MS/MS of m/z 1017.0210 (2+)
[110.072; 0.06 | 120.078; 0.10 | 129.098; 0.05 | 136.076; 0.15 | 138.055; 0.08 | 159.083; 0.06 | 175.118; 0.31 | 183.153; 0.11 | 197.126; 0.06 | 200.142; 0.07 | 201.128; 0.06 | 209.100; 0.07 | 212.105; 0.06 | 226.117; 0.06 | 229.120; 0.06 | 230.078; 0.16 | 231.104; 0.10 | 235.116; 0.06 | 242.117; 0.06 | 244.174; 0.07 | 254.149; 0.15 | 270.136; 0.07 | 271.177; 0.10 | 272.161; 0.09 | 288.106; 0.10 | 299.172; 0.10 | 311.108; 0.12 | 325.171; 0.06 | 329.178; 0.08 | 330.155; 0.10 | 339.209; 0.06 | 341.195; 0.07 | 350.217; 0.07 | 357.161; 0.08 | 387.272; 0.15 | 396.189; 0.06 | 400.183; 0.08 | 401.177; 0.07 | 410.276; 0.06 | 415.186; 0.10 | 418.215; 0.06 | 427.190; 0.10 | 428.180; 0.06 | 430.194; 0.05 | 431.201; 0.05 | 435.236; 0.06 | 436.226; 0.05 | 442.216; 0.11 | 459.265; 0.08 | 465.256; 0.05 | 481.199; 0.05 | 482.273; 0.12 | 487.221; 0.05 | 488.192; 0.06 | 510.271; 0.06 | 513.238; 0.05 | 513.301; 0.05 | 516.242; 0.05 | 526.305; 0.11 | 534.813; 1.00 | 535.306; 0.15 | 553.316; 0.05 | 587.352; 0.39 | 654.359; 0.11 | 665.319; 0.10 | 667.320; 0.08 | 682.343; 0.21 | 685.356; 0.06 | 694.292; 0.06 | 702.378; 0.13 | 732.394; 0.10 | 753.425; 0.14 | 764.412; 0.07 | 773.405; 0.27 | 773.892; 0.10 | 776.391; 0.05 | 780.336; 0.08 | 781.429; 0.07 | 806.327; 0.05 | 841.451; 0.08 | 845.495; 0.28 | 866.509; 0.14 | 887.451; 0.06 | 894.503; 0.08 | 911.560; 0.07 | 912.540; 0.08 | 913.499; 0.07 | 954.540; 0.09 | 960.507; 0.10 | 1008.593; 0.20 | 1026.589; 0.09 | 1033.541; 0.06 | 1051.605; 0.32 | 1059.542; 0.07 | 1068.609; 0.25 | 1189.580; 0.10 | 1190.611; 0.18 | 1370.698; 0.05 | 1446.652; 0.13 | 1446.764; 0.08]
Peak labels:
y_1	175.118
y_3	387.272
y_5	587.352
y_6	702.378
y_9	1068.609
y_9^2	534.813
y_14^2	773.405
b_3	272.161
y_2-NH3	271.177
y_6-NH3	685.356
y_7-NH3	841.451
y_8-NH3	954.540
y_9-NH3^2	526.305
y_12-NH3	1370.698
b_3-H2O	254.149
int. DPLR	482.273
imm(F)	120.078
Suggested sequence: GTITDASGFDPLRDAEVLR [90%]
Modifications: none
Calculated monoisotopic mass: 2032.0225 Da
Precursor error: +2.4 ppm
Intensity explained: 32%
Bonds covered: 7 of 18

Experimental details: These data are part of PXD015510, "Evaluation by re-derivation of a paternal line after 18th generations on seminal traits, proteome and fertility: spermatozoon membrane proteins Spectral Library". Material from Oryctolagus cuniculus cuniculus was analysed. Conditions of this sample: strain: paternal line R; material: spermatozoa. Enzymatic digestion was performed using trypsin. Source instrument: TripleTOF 5600.